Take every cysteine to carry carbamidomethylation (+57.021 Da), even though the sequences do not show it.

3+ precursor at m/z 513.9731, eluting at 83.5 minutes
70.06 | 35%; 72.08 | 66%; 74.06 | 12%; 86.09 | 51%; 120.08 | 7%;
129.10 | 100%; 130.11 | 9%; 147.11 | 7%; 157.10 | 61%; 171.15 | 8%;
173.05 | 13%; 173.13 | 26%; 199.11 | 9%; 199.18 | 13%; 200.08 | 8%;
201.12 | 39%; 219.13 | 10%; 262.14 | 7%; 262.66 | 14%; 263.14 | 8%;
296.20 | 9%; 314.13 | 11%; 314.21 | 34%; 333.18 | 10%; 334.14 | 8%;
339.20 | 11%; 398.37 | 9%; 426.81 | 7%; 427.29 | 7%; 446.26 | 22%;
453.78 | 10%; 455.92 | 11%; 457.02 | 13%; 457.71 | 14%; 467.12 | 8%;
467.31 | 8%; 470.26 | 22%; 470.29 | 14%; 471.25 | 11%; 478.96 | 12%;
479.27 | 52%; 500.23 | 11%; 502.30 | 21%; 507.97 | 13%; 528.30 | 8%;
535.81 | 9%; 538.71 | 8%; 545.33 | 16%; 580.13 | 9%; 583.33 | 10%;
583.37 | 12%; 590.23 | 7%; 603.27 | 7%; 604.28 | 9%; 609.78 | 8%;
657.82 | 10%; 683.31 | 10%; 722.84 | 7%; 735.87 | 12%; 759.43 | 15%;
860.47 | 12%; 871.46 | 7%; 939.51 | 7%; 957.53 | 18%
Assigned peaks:
70.06 → imm. P
72.08 → imm. V
86.09 → imm. L/I
129.10 → a(2)
147.11 → y(1)
157.10 → b(2)
173.13 → int. SI-CO
199.11 → int. PT
201.12 → int. SI
262.14 → y(2)
296.20 → int. SIL-H2O
314.13 → int. PTD
314.21 → int. SIL
333.18 → y(3)
339.20 → b(4)-H2O
427.29 → int. SILL
446.26 → y(4)
470.26 → y(9)-H2O++
470.29 → b(5)
479.27 → y(9)++
507.97 → prec-H2O+++
528.30 → y(5)-NH3
535.81 → y(10)++
545.33 → y(5)
583.37 → b(6)
759.43 → y(7)
860.47 → y(8)
939.51 → y(9)-H2O
957.53 → y(9)
Call: GVSILLPTDVVIADK, near certain, 99%
Molecular formula: C70H122N16O22; Calculated mass: 1538.8920 Da; Share of listed intensity explained: 67%; Source protein: Phosphoglycerate kinase (L484_003013, W9QWX1); Position in protein: 262-276; Order not fixed by the main ion series: G1-V2, S3-L5, D9-V10

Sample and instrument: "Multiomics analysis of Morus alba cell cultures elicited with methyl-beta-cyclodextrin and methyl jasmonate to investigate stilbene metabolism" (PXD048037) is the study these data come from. Sample: Morus alba. Recorded for this sample: material: suspension culture cells; extract: total protein, phenol extraction, tryptic digest; time: 24 h. Digestion protease: trypsin. Data were collected with CID fragmentation on 6550 iFunnel Q-TOF LC/MS.